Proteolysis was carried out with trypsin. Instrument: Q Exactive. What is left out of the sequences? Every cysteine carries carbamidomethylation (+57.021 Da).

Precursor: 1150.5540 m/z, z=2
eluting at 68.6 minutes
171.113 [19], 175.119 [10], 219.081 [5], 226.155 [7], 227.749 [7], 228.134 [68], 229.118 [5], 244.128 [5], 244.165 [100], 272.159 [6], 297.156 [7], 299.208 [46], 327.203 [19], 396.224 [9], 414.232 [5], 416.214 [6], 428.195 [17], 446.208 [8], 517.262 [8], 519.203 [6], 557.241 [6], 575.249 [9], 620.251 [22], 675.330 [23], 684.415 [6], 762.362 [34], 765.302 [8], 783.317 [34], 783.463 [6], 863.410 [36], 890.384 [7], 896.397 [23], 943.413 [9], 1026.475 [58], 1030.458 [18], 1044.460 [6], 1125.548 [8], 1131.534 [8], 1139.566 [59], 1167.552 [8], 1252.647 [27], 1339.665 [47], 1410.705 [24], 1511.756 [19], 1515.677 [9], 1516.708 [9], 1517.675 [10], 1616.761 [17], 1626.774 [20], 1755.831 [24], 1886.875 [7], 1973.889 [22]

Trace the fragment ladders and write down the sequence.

With m/z 1150.5540 and charge 2+, the precursor has a neutral mass of 2299.093 Da.

y series, C-terminal residue first, counted from water plus a proton (19.018):
y2 244.165: +225.147 = a gap (could be K + P, in either order)
y4 416.214: +172.049 = a gap (could be D + G, in either order)
y5 517.262: +101.048 = T
y7 675.330: +158.068 = a gap (could be A + S, or G + T, in either order)
y8 762.362: +87.032 = S
y9 863.410: +101.048 = T
y10 1026.475: +163.065 = Y
y11 1139.566: +113.091 = L/I
y12 1252.647: +113.081 = L/I
y13 1339.665: +87.018 = S
y14 1410.705: +71.040 = A
y15 1511.756: +101.051 = T
y16 1626.774: +115.018 = D
y17 1755.831: +129.057 = E
y18 1886.875: +131.044 = M
y19 1973.889: +87.014 = S
The last y ion falls 326.21 short of MH+, which corresponds to a gap, not read here

Starting from a proton (1.007), the b series reads from the N-terminus:
b2 171.113: +170.106 = a gap (could be A + V, or G + L/I, in either order)
b3 228.134: +57.021 = G
b4 327.203: +99.069 = V
b5 414.232: +87.029 = S
b? 890.384: +476.152 = a gap, not read here

These steps get as far as [170.106]GVSMEDTASLLYTS[158.068]T[172.049][225.147], leaving the gaps open. Each L may be isoleucine.

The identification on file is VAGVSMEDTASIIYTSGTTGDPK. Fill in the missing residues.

Gap 170.106 -> VA (170.106)
Gap 158.068 -> GT (158.069)
Gap 172.049 -> GD (172.048)
Gap 225.147 -> PK (225.148)
The peptide's calculated mass is 2299.089 Da.

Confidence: 0.99
Peak identities: 244.17: y2+, 228.13: b3+, 1139.57: y11+, 1026.48: y10+, 1339.67: y13+, 299.21: a4+, 863.41: y9+, 762.36: y8+, 1252.65: y12+, 1410.71: y14+, 1755.83: y17+, 675.33: y7+, 1973.89: y19+, 1626.77: y16+, 171.11: b2+, 1511.76: y15+, 327.20: b4+, 1030.46: b11-H2O+, 943.41: b10-H2O+, 396.22: b5-H2O+, 517.26: y5+, 226.16: y2-H2O+, 1886.88: y18+, 890.38: b9+, 272.16: internal-ASI, 416.21: y4+, 414.23: b5+, 244.13: internal-GVS, 219.08: internal-SM